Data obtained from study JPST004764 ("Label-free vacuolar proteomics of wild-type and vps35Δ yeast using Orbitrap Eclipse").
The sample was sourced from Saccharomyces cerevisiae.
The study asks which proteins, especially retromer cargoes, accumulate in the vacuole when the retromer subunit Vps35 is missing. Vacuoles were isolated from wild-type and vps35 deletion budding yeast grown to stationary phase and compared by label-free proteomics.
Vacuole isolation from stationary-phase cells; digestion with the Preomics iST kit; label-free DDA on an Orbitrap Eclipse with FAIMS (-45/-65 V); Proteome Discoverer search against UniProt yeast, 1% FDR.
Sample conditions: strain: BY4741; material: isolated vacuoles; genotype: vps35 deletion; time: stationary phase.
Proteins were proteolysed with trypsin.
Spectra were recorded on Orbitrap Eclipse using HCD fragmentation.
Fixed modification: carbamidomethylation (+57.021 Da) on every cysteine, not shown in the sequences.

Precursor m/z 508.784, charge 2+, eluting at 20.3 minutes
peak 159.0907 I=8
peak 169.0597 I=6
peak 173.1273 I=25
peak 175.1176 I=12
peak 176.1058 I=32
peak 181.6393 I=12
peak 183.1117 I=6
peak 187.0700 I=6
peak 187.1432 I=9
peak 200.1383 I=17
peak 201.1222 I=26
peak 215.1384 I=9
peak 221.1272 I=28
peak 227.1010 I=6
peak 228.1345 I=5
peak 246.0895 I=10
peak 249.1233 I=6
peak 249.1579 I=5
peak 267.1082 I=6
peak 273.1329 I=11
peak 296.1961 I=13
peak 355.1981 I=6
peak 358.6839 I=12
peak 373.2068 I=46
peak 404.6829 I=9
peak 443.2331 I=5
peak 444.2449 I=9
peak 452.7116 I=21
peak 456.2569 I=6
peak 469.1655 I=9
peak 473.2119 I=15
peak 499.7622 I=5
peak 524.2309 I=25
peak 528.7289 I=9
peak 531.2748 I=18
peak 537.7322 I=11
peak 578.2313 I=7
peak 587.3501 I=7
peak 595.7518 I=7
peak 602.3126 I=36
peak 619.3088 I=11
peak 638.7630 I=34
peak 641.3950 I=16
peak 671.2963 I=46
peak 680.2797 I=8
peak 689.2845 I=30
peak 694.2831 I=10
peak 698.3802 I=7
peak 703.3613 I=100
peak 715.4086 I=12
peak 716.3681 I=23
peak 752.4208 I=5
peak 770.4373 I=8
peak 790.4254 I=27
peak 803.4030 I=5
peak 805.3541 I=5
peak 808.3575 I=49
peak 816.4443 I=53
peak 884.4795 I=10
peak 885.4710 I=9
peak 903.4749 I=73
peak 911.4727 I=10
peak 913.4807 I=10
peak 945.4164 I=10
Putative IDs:
- ISITASAPEK, 99%
Formula: C44H77N11O16; Calculated mass: 1015.5550 Da; Matched intensity: 39%; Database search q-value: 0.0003; Source protein: Phospholipid-transporting ATPase NEO1 (NEO1, P40527); Organism: Saccharomyces cerevisiae; Measured neutral mass: 1015.553 Da; Order taken from the database: P8-K10
What each peak is: 173.1273 a2; 183.1117 b2-18; 201.1222 b2; 296.1961 b3-18; 355.1981 y3-18; 373.2068 y3; 443.2331 y9-18(2+); 444.2449 y4; 531.2748 y5; 602.3126 y6; 703.3613 y7; 816.4443 y8; 885.4710 y9-18; 903.4749 y9
Likely co-fragmented peptide: FTSDEHHFSMMR (3+, m/z 508.88): 175.1176 y1; 249.1233 b2; 524.2309 y4; 671.2963 y5; 808.3575 y6; 945.4164 y7